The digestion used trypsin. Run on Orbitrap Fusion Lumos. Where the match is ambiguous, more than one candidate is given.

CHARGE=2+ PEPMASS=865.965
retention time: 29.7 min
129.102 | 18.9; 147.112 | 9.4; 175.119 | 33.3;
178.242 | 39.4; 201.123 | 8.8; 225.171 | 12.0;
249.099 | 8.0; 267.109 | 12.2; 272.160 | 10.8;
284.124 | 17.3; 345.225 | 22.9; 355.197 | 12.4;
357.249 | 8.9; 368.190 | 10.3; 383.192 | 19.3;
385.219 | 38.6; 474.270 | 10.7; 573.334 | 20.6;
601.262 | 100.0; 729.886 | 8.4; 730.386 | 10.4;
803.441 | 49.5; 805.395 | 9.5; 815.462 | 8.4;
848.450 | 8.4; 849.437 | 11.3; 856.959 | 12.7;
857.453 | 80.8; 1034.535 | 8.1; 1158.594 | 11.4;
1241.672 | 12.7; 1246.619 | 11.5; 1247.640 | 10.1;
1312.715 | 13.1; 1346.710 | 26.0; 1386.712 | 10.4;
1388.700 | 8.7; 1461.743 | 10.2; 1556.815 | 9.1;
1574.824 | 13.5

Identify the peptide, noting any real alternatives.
{"RIDMASNKIEVEVAR": 0.99}

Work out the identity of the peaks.
y_1 175.119, y_3 345.225, b_3-NH3 368.190, b_3 385.219, y_4 474.270, y_5 573.334, y_7 815.462, parent-H2O++ 856.959, parent-NH3++ 857.453, b_10 1158.594, y_12 1346.710, b_12 1386.712, y_13 1461.743, b_14 1556.815, y_14 1574.824

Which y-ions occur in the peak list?
y1, y3, y4, y5, y7, y12, y13 and y14.